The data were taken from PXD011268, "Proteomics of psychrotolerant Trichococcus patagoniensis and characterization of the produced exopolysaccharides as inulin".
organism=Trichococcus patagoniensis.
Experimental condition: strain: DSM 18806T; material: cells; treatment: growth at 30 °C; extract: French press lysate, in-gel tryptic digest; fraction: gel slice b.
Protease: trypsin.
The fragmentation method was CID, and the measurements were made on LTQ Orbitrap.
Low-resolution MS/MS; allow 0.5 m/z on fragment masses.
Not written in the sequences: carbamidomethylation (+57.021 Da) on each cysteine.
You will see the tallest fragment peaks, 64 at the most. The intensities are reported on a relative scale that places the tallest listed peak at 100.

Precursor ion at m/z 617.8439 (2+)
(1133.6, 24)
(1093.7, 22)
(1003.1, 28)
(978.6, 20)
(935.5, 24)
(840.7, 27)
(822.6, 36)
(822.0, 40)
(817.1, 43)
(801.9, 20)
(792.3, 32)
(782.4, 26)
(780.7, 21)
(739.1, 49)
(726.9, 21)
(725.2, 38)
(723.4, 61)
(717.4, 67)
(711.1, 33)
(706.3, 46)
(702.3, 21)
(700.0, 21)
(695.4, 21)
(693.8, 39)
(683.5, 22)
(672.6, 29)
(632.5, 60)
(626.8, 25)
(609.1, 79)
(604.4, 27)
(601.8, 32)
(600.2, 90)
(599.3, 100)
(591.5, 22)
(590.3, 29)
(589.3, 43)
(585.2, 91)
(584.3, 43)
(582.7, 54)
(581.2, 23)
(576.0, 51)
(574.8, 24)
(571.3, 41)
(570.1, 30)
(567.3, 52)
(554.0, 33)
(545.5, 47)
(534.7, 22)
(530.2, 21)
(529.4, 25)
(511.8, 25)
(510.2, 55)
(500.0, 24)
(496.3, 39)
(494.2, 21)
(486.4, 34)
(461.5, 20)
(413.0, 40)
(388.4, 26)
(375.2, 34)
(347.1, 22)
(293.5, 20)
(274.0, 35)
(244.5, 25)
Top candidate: LSVIVNVGDYR
Probability: 0.99
Modified residues: none; Formula: C55H91N15O17; Matched intensity: 17%; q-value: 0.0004; Measured neutral mass: 1233.673 Da; Residues the ladder does not order: L1-V3, D9-R11
Identified fragments:
- b4, 413.0
- b5-H2O, 494.2
- y4, 510.2
- y5, 609.1
- y6, 723.4
- b7, 725.2
- b8, 782.4
- y7, 822.0
- y8, 935.5